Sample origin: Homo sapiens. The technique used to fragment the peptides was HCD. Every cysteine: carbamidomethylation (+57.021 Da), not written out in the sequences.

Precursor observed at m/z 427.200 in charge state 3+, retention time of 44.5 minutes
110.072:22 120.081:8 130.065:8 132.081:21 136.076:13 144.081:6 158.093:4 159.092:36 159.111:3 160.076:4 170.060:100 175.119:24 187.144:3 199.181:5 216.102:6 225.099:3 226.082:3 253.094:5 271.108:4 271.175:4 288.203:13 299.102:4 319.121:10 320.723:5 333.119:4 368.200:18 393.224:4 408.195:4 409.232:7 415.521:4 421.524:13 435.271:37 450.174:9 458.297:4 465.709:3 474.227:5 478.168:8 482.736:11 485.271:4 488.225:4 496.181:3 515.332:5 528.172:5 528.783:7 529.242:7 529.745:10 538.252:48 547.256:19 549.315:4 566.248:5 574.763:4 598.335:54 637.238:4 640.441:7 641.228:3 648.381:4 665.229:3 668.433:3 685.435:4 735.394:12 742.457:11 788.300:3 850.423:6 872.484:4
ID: WENDHYFLR (high, 99%)
Monoisotopic mass: 1278.5782 Da
Intensity explained: 54%
From protein: Biotinidase (BTD, P43251)
Residues: 514-522
Ion assignments:
110.072 22 immonium H
120.081 8 immonium F
130.065 8 n/a
132.081 21 n/a
136.076 13 immonium Y
144.081 6 n/a
158.093 4 y1-NH3+
159.092 36 immonium W
159.111 3 n/a
160.076 4 n/a
170.060 100 n/a
175.119 24 y1+
187.144 3 n/a
199.181 5 n/a
216.102 6 n/a
225.099 3 int. DH-CO
226.082 3 n/a
253.094 5 int. DH
271.108 4 n/a
271.175 4 y2-NH3+
288.203 13 y2+
299.102 4 n/a
319.121 10 n/a
320.723 5 n/a
333.119 4 b5-NH3++
368.200 18 y5++
393.224 4 n/a
408.195 4 n/a
409.232 7 n/a
415.521 4 n/a
421.524 13 precursor-NH3+++
435.271 37 y3+
450.174 9 n/a
458.297 4 n/a
465.709 3 n/a
474.227 5 y7-NH3++
478.168 8 n/a
482.736 11 y7++
485.271 4 n/a
488.225 4 n/a
496.181 3 int. ENDH
515.332 5 n/a
528.172 5 b4-NH3+
528.783 7 n/a
529.242 7 n/a
529.745 10 n/a
538.252 48 y8-H2O++
547.256 19 y8++
549.315 4 n/a
566.248 5 n/a
574.763 4 n/a
598.335 54 y4+
637.238 4 n/a
640.441 7 n/a
641.228 3 n/a
648.381 4 n/a
665.229 3 b5-NH3+
668.433 3 n/a
685.435 4 n/a
735.394 12 y5+
742.457 11 n/a
788.300 3 n/a
850.423 6 y6+
872.484 4 n/a